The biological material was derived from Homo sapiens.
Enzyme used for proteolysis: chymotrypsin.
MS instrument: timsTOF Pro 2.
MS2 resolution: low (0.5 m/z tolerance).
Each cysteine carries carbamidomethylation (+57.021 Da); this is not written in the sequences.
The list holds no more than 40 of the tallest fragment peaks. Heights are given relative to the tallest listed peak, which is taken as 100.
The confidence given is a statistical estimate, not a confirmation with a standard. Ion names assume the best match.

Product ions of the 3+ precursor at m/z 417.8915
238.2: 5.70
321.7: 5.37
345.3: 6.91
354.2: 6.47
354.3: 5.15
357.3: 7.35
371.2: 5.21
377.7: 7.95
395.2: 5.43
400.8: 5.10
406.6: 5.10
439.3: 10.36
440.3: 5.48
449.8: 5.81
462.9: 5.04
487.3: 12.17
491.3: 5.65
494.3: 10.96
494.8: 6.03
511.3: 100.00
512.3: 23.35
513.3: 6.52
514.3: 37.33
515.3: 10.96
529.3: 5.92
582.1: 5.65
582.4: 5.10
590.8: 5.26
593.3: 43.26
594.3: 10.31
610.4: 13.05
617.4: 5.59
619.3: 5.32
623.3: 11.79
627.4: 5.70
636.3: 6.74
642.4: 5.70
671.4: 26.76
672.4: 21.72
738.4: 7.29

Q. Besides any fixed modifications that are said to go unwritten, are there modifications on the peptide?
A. No modifications to list.

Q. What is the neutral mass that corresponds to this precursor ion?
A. Neutral mass = 3 × (m/z − 1.00728) = 1250.653 Da.

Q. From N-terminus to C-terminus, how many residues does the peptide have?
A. Its length is 11 residues.

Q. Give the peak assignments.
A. 354.2 = y3 | 514.3 = y4 | 642.4 = y5 | 321.7 = y5(2+) | 371.2 = y6(2+) | 590.8 = y10(2+) | 511.3 = b5 | 610.4 = b6 | 738.4 = b7 | 449.8 = b8(2+) | 494.3 = b5-NH3 | 512.3 = b5+i | 515.3 = y4+i

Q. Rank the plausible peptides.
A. AARPDVKCVVH (0.99)

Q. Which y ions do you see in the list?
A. y3, y4, y5, y6 and y10.

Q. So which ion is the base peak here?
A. The peak at m/z 511.3 belongs to b5, i.e. the first 5 residues (AARPD), charge 1+.

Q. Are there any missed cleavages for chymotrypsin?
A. Missed sites: 0.

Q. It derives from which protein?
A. Alpha-adducin (ADD1, P35611), residues 229 to 239.